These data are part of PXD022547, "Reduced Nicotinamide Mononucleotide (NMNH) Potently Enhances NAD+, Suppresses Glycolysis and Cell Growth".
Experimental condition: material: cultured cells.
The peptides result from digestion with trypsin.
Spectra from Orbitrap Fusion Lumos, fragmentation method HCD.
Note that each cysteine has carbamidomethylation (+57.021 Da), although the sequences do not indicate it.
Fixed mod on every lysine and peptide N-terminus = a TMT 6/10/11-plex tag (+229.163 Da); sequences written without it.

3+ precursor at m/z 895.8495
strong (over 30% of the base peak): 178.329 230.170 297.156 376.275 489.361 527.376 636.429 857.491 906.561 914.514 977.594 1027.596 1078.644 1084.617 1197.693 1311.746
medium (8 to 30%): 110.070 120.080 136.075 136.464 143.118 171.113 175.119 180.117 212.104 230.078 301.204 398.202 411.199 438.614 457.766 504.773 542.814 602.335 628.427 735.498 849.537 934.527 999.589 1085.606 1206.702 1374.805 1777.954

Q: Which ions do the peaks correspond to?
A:
120.080,immonium F
143.118,internal GI-CO
171.113,internal GI
212.104,internal NP
230.078,internal ND
230.170,whole tag
297.156,internal PAQ
301.204,b1
376.275,y1
398.202,internal PAQT
411.199,internal NPAQ
489.361,y2
527.376,b3
628.427,b4
636.429,y3
735.498,y4
849.537,y5
857.491,b6
906.561,y6
914.514,b7
977.594,y7
1027.596,b8
1078.644,y8
1084.617,b9
1197.693,b10
1206.702,y9
1311.746,b11
1374.805,y11

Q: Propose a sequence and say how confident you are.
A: AIITNDGIGINPAQTAGNVFLK
Certainty: 0.99
Alternatives: none

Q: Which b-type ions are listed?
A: b1, b3, b4, b6, b7, b8, b9, b10 and b11.

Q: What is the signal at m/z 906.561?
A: At m/z 906.561 the ion is y6, which denotes the last 6 residues (GNVFLK), charge 1+.